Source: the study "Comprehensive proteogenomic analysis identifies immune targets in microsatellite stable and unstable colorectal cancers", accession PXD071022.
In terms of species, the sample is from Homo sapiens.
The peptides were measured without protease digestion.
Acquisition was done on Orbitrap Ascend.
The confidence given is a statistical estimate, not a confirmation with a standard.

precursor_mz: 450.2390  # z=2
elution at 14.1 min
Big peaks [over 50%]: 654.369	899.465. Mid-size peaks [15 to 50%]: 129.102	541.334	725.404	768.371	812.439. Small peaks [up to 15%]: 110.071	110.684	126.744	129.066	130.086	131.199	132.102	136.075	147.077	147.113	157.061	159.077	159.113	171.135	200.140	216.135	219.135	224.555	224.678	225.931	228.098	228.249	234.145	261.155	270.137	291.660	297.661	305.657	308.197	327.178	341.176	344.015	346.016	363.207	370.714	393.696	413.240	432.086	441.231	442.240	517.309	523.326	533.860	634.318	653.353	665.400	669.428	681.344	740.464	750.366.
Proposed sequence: SSAHRAASL
ID confidence: confident
Competing matches: n/a
Formula: C36H62N14O13 | Theoretical neutral mass: 898.4621 Da | Precursor error: +1.5 ppm | Explained intensity: 59% | Backbone bonds with an ion: 8 of 8 | From protein: Molybdopterin synthase catalytic subunit (MOCS2, O96007) | Position in protein: 140-148 | Organism: Homo sapiens | Measured neutral mass: 898.463 Da
Explained peaks:
| m/z | ion |
|---|---|
| 110.071 | H immonium |
| 132.102 | y1 |
| 147.077 | a2 |
| 157.061 | b2-H2O |
| 219.135 | y2 |
| 228.098 | b3-H2O |
| 270.137 | b5++ |
| 305.657 | b6++ |
| 341.176 | b7++ |
| 363.207 | y7++ |
| 441.231 | precursor-H2O++ |
| 517.309 | y5 |
| 653.353 | a7 |
| 654.369 | y6 |
| 681.344 | b7 |
| 725.404 | y7 |
| 750.366 | b8-H2O |
| 768.371 | b8 |
| 812.439 | y8 |
| 899.465 | precursor |